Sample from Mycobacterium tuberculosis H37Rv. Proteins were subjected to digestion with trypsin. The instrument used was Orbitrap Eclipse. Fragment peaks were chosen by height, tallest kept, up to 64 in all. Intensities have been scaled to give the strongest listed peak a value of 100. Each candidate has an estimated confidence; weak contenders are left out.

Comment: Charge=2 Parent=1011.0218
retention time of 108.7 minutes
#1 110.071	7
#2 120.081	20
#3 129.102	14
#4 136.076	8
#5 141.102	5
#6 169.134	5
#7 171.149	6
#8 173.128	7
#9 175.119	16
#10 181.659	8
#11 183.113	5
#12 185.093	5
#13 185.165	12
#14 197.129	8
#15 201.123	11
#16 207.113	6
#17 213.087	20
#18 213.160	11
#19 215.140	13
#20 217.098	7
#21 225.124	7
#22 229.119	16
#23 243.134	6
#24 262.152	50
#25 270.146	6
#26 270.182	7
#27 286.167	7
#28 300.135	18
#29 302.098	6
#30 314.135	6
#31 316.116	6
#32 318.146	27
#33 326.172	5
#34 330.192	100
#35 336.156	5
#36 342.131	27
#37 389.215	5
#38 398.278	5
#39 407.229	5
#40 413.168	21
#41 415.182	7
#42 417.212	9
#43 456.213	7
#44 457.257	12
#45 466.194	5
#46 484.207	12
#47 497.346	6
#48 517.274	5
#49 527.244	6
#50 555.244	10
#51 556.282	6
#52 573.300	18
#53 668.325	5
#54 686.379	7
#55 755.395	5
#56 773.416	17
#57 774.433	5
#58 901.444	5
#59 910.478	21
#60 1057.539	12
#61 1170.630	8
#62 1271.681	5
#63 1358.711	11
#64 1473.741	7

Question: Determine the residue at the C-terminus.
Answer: Arginine [R].

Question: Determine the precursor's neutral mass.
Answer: 2020.029 Da. Working: subtract the proton mass 1.00728 from the m/z, then multiply by 2.

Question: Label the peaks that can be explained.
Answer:
110.071: immonium H
120.081: immonium F
175.119: y1
207.113: a2
217.098: b2-H2O
262.152: y2
318.146: b3-H2O
336.156: b3
417.212: b4-H2O
573.300: y5
668.325: b12++
686.379: y6
755.395: y7-H2O
773.416: y7
910.478: y8
1057.539: y9
1170.630: y10
1271.681: y11
1358.711: y12
1473.741: y13

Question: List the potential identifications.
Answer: FSTVIDSTLFHSLPVDSR
Certainty: 99%

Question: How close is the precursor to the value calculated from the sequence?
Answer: The error is +1.2 ppm relative to the theoretical m/z of 1011.0206.

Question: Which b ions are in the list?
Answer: b3 and b12.

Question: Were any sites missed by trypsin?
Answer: There are none.

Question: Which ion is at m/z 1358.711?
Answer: Ion y12 is the peak at m/z 1358.711: the last 12 residues (STLFHSLPVDSR), charge 1+.